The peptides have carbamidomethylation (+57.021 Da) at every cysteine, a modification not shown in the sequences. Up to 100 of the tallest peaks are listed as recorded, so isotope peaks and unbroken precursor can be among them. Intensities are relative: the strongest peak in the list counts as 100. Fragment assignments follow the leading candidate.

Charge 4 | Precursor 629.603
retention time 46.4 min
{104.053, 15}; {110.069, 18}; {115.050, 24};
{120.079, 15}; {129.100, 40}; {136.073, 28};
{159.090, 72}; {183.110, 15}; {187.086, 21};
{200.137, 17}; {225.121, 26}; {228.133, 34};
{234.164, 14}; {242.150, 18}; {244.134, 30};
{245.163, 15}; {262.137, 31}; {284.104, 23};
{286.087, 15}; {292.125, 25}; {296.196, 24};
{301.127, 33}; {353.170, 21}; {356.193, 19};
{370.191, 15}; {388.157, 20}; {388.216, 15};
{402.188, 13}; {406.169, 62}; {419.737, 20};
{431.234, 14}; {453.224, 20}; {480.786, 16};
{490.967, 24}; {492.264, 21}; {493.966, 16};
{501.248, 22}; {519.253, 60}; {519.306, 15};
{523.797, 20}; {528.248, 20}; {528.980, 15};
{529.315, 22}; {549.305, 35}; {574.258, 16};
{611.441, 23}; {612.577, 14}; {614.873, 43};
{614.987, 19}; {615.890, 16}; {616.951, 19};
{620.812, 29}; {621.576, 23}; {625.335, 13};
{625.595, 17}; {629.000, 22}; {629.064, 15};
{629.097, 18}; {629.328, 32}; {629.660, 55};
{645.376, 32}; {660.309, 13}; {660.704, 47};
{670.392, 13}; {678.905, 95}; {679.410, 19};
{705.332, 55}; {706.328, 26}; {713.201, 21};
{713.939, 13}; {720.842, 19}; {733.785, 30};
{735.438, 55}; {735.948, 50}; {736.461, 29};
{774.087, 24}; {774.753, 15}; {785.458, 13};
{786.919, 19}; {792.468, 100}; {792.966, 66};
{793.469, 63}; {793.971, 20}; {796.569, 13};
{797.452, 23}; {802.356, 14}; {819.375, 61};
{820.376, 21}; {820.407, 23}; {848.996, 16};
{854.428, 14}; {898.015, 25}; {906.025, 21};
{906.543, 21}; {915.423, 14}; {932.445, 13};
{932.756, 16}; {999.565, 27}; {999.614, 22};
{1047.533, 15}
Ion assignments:
y_5	549.305
y_11 2+	614.873
y_12 2+ +Q	678.905
y_13 2+ +L	735.438
y_14 2+ +N	792.468
y_15 2+ +I	848.996
y_16 2+ +N	906.025
b_2 +YQ	292.125
b_3 +N	406.169
b_4 +I	519.253
b_5 +W	705.332
b_6 +N	819.375
b_7 +I	932.445
y_1-H2O	129.100
y_4-NH3	431.234
y_12-NH3 2+	670.392
b_3-H2O	388.157
b_4-H2O	501.248
b_6-NH3	802.356
b_7-NH3	915.423
prec-NH3 4+	625.335
QNI internal	356.193
imm. M	104.053
imm. Y	136.073
imm. W	159.090
y_12 2+ 13C	679.410
y_14 2+ 13C	792.966
y_14 2+ 13C2	793.469
y_14 2+ 13C3	793.971
b_6 13C	820.376
Candidate: YQNIWNINLQLRPSLITGIMK (99%)
Mods: none; Formula: C115H187N31O30S; Monoisotopic mass: 2514.3781 Da; Explained intensity: 42%; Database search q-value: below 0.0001; Protein's organism: Homo sapiens

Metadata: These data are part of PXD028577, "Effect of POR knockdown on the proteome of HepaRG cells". The specimen is from Homo sapiens. The proteins had been digested by trypsin. The mass spectrometer was 6550 iFunnel Q-TOF LC/MS.